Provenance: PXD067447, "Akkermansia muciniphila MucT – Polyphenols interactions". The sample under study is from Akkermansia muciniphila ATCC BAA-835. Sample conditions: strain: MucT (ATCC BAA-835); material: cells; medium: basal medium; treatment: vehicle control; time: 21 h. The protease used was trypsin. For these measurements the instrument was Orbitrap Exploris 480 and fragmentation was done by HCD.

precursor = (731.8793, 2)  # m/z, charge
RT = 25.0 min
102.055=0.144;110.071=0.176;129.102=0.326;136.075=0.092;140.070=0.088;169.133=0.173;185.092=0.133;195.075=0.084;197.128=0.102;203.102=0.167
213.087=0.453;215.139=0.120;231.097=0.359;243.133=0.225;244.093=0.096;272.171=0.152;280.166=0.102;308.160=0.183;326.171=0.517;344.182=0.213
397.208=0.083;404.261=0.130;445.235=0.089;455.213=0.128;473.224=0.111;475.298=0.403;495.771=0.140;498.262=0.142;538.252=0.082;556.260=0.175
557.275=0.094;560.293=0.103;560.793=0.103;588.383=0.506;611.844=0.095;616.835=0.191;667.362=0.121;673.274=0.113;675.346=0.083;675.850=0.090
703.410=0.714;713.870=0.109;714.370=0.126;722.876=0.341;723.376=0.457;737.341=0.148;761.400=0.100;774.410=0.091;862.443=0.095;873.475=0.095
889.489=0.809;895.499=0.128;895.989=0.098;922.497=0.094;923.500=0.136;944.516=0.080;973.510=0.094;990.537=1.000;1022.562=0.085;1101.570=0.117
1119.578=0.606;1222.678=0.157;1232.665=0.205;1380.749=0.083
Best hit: ETLETWDIATRK
ID confidence: 99%
Modifications: none; Chemical formula: C64H103N17O22; Monoisotopic mass: 1461.7464 Da; Bonds covered: 9 of 11; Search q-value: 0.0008; From protein: Alpha-2-macroglobulin domain protein (Amuc_1565, B2ULJ9); Residues the ladder does not order: T10-K12
Fragment annotation: 102.06 a1 | 129.10 y1-H2O | 197.13 TL-H2O internal | 203.10 a2 | 213.09 b2-H2O | 215.14 TL internal | 231.10 b2 | 243.13 LE internal | 326.17 b3-H2O | 344.18 b3 | 404.26 y3 | 455.21 b4-H2O | 473.22 b4 | 475.30 y4 | 495.77 y8^2 | 556.26 b5-H2O | 560.29 y9^2 | 560.79 y9^2 13C | 588.38 y5 | 616.84 y10^2 | 667.36 y11^2 | 703.41 y6 | 722.88 parent-H2O^2 | 723.38 parent-H2O^2 13C | 889.49 y7 | 973.51 y8-NH3 | 990.54 y8 | 1101.57 y9-H2O | 1119.58 y9 | 1232.67 y10